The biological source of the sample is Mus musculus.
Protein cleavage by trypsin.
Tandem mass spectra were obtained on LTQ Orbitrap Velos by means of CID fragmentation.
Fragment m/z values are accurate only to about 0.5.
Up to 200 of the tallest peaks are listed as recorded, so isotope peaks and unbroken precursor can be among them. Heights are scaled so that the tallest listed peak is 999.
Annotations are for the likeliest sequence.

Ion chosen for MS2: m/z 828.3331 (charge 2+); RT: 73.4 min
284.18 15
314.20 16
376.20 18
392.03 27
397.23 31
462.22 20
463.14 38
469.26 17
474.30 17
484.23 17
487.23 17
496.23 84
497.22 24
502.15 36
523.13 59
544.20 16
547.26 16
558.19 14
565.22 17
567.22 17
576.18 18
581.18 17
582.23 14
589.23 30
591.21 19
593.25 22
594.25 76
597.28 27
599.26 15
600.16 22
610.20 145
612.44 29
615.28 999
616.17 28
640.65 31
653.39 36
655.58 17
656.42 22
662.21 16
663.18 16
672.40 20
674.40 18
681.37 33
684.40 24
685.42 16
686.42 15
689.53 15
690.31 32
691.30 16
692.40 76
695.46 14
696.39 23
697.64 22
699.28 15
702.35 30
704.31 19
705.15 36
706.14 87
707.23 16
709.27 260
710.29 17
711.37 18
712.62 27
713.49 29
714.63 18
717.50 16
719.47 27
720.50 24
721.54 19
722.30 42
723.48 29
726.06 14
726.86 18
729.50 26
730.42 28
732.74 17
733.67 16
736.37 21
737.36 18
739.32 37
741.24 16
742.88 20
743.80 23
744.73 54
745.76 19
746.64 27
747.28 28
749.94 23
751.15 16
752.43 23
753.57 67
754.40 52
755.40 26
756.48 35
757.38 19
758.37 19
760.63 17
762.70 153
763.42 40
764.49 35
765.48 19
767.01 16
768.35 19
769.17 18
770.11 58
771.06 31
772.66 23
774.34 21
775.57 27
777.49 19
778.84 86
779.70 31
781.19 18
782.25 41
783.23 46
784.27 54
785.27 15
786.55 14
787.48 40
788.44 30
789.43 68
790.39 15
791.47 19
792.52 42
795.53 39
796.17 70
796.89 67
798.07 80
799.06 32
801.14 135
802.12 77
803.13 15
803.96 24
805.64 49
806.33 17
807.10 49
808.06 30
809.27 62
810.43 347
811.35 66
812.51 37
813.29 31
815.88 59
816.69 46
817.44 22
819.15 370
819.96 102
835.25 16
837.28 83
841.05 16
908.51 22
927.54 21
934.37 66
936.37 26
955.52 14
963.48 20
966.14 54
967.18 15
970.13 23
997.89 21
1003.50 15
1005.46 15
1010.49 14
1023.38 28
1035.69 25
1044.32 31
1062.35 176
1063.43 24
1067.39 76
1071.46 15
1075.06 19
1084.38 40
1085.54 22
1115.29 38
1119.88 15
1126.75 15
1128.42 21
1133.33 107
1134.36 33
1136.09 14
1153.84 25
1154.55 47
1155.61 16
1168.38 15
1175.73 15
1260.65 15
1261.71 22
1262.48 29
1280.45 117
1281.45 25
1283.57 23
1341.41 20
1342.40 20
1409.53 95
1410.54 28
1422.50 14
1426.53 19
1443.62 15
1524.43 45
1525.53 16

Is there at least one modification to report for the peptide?
Yes. What should be reported: oxidation on M12.

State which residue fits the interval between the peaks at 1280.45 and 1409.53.
The residue matching the gap of 129.08 is glutamate (E), residue mass 129.04.

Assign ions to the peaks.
{"523.13": "y4", "594.25": "y5 +A", "722.30": "y6 +Q", "837.28": "y7 +D", "1067.39": "y9 +TE", "502.15": "b5", "589.23": "b6 +S", "690.31": "b7 +T", "934.37": "b9 +ED", "1062.35": "b10 +Q", "1133.33": "b11 +A", "1280.45": "b12 +M(ox)", "1409.53": "b13 +E", "1524.43": "b14 +D", "801.14": "b8-H2O", "1044.32": "b10-H2O", "1262.48": "b12-H2O", "819.15": "prec-H2O++", "691.30": "b7 isotope", "802.12": "b8-H2O isotope", "1063.43": "b10 isotope", "1134.36": "b11 isotope", "1281.45": "b12 isotope", "1525.53": "b14 isotope"}

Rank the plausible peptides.
DIGSESTEDQAM(ox)EDI
Confidence in the match: very high

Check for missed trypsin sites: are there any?
Missed cleavages: none.

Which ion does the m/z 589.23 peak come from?
That's b6 at m/z 589.23, in other words the first 6 residues (DIGSES), charge 1+.

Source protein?
Alpha-S1-casein (CSN1S1, P02662, Bos taurus), residues 58 to 72.

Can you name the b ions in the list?
b5, b6, b7, b9, b10, b11, b12, b13 and b14.